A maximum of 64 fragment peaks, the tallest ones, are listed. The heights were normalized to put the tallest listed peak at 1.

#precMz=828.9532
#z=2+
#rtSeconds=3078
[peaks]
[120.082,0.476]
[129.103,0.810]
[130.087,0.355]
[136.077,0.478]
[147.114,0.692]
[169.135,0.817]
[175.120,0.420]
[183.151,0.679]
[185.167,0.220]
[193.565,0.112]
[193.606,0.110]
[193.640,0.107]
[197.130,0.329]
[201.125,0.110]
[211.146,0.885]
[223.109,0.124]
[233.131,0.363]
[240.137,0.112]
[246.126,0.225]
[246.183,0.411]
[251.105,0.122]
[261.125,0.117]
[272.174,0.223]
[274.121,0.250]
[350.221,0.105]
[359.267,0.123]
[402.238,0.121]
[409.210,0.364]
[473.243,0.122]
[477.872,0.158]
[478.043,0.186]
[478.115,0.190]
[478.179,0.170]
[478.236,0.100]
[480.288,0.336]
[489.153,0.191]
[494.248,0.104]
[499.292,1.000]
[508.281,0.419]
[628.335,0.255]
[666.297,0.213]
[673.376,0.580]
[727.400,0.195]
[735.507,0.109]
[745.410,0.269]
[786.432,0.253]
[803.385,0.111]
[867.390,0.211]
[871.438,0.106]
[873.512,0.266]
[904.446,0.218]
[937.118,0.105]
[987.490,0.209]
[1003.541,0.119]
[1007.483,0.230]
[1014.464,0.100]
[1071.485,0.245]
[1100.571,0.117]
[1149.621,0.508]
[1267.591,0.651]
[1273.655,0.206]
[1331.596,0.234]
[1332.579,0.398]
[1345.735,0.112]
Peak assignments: 147.114 (y1 +K) | 246.183 (y2 +V) | 359.267 (y3 +I) | 745.410 (y6 +QEE) | 873.512 (y7 +K) | 1149.621 (y9 +FE) | 1345.735 (y11 +PV) | 673.376 (y11^2+) | 409.210 (b4) | 508.281 (b5 +V) | 129.103 (y1-18) | 130.087 (y1-17) | 727.400 (y6-18) | 473.243 (int. PVFE) | 120.082 (imm(F))
Peptide: [-17.0265]-QSLPVFEKQEEIVK
Estimated probability: 99%
Other candidates: n/a
Molecular formula: C76H121N17O24 | Monoisotopic mass: 1655.8770 Da | Precursor error: +8.9 ppm | Explained intensity: 31% | Measured neutral mass: 1655.892 Da

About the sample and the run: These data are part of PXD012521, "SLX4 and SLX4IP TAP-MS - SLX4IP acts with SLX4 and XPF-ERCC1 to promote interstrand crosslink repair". Origin (species): Homo sapiens. Conditions of this sample: strain: HEK293T; material: cells; genotype: stable expression of C-terminal SFB-tagged SLX4IP; treatment: untreated; extract: tandem affinity purification (streptavidin and S-protein beads). Enzyme used for proteolysis: trypsin. Setup: Q Exactive, HCD.